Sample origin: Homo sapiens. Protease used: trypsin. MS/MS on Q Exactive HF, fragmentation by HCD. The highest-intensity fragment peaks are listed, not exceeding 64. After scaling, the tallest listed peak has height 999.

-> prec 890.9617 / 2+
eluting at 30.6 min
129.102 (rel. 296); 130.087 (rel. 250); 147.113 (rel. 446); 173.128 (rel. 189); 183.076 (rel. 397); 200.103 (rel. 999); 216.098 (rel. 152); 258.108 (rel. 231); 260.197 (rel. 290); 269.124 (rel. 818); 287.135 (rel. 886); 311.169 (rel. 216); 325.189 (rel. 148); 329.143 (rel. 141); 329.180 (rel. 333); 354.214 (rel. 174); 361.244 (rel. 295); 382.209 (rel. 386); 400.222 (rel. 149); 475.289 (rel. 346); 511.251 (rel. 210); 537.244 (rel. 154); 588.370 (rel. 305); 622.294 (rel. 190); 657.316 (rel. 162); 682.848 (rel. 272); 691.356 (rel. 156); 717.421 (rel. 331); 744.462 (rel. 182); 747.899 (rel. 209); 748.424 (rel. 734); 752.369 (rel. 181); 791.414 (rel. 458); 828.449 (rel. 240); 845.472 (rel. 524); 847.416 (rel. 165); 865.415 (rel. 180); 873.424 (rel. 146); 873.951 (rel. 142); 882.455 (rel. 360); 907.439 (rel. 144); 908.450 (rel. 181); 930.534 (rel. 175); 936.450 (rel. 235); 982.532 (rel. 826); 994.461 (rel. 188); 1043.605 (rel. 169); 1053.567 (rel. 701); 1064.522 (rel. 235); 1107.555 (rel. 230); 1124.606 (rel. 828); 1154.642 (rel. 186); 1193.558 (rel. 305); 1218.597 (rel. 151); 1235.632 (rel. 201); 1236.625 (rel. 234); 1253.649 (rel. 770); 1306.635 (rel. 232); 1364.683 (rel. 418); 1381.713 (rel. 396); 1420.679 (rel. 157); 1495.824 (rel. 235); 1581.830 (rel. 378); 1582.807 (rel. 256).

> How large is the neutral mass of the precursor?
Take the m/z, subtract 1.00728, multiply what remains by 2, and you get 1779.909 Da.

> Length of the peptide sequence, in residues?
16 residues in total.

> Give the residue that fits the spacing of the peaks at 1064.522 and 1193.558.
Delta = 129.036; match: glutamate (E) (residue mass 129.043).

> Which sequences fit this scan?
  AQSLQEAAHQELNTLK (prob. 0.99)

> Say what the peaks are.
y1-H2O	129.102
y1-NH3	130.087
y1	147.113
b2-NH3	183.076
b2	200.103
internal QS	216.098
internal QE	258.108
y2	260.197
b3-H2O	269.124
b3	287.135
internal QSL-H2O	311.169
internal QEA	329.143
internal QSL	329.180
y3	361.244
b4-H2O	382.209
b4	400.222
y4	475.289
b5-NH3	511.251
y5	588.370
b6	657.316
y12-NH3 2+	682.848
y12 2+	691.356
y6	717.421
y13 2+	747.899
b14-H2O 2+	752.369
y14 2+	791.414
y7-NH3	828.449
y7	845.472
p-NH3 2+	882.455
b9	936.450
y8	982.532
y9	1053.567
b10	1064.522
y10	1124.606
b11	1193.558
y11-H2O	1235.632
y11-NH3	1236.625
y11	1253.649
b12	1306.635
y12-NH3	1364.683
y12	1381.713
b13	1420.679
y14	1581.830